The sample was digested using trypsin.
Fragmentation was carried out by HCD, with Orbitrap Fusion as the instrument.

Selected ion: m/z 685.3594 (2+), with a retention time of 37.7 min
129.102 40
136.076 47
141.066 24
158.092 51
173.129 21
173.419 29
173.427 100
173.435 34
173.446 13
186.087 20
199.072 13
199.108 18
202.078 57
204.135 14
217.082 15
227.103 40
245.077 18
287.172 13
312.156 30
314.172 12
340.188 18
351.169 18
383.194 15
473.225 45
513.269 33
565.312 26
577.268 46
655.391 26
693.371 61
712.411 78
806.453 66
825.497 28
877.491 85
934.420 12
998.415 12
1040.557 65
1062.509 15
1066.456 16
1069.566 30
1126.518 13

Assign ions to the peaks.
y4 (565.312), y5 (693.371), y6 (806.453), y7 (877.491), y8 (1040.557), b2 (217.082), y1-17 (158.092), b2-18 (199.072), b3-18 (312.156), imm(Y) (136.076)

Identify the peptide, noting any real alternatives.
ESIYAIQYNIR
Assignment confidence: firm, 98%
Other candidates: none found
Likely interfering peptide: NAEDAIEALKEYEPEM[+15.9949]GK [z=3] - b2 (186.087), y2 (204.135), y3 (351.169), y5 (577.268), y8 (998.415), y9 (1126.518)